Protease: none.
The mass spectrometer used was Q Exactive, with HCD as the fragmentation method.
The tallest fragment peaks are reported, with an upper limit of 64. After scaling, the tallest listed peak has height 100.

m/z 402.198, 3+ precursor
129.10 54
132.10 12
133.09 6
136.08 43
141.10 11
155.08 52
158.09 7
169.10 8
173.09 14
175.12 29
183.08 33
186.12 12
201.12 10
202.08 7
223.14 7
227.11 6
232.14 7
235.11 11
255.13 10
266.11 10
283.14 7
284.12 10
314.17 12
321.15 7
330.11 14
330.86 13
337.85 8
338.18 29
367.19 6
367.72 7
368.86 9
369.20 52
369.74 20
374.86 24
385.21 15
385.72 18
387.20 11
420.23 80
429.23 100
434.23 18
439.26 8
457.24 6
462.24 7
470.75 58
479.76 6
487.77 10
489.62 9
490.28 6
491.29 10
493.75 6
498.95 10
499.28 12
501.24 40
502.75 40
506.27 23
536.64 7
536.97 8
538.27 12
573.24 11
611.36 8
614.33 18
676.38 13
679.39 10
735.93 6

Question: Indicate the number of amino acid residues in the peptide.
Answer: The peptide is 9 residues long.

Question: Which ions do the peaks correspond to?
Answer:
ion	m/z
y1	175.12
y2	338.18
y3	501.24
y4	614.33
y5(2+)	385.72
y6(2+)	429.23
y7(2+)	502.75
y8(2+)	538.27
y1-NH3	158.09
y2-NH3	321.15
y6-H2O(2+)	420.23
y7-CH4SO(2+)	470.75
y7-H2O(2+)	493.75
y8-CH4SO(2+)	506.27
b2-H2O	183.08
b3-CH4SO	284.12
b3-H2O	330.11
b5-H2O	573.24
a2	173.09
imm Y	136.08

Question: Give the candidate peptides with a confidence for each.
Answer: EAM(ox)SRIYYR (firm)